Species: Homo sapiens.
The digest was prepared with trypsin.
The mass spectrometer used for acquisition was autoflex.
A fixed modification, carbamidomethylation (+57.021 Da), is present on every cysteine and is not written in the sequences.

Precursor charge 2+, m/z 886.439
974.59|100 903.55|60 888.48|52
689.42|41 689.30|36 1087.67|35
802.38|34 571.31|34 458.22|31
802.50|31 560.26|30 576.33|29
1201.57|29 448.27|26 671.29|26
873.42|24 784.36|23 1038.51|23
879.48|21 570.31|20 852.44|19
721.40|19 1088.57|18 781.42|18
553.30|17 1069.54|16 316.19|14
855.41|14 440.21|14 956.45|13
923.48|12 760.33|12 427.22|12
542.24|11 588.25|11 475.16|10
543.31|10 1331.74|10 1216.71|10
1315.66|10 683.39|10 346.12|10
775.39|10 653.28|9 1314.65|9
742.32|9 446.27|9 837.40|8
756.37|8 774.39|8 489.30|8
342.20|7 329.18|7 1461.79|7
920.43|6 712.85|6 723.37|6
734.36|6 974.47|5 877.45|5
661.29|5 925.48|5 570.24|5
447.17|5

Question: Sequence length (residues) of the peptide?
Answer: 14 residues.

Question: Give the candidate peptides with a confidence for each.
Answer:
* ESIQLYDAMFQIWK (firm, 99%)

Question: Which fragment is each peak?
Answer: 329.18 -> int. SIQ, 440.21 -> b4-H2O, 446.27 -> y3, 458.22 -> b4, 543.31 -> a5, 553.30 -> b5-H2O, 571.31 -> b5, 712.85 -> y11-H2O^2, 721.40 -> y5, 734.36 -> b6, 852.44 -> y6, 920.43 -> b8, 923.48 -> y7, 1038.51 -> y8, 1201.57 -> y9, 1314.65 -> y10, 1315.66 -> y10+i